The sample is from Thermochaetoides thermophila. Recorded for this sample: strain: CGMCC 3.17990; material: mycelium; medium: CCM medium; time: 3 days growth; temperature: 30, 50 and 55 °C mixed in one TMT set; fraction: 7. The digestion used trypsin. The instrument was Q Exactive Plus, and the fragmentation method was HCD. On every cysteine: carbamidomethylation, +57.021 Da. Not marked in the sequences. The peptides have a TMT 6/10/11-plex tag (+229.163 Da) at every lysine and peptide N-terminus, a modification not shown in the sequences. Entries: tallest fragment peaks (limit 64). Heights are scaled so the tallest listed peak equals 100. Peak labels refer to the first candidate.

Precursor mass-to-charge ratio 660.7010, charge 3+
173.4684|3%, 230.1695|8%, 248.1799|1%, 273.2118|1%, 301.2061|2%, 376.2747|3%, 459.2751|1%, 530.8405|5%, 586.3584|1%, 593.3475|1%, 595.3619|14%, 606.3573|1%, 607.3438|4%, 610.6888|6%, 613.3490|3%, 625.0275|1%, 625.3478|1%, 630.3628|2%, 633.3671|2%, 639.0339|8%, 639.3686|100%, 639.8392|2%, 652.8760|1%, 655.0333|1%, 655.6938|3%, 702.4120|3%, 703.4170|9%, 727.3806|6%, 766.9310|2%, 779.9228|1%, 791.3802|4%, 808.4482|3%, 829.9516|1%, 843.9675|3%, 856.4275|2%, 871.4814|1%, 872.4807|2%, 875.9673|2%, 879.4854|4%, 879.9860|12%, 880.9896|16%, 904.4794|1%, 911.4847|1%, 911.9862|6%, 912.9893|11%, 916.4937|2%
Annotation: y1 +K (376.2747), y4 +PTE (703.4170), y5++ +K (530.8405), y6++ +E (595.3619), y7++ +D (652.8760), y8++ +V (702.4120), y9++ +E (766.9310), b1 +A (301.2061), b5 (791.3802), y6-H2O++ (586.3584), b5-CH4SO (727.3806), b6-CH4SO (856.4275), a1 (273.2118), precursor-CH4SO+++ (639.3686), intact tag (230.1695)
Putative peptide: AM(ox)EVDEKPTEK
Confidence: 0.99
Other contenders: n/a
PTMs: oxidation on M2 | Molecular formula: C77[13C]12H149N16[15N]3O28S | Calculated mass: 1979.0854 Da | Intensity explained: 60% | Bonds covered: 8 of 10 | Stretches of unproven order: P8-E10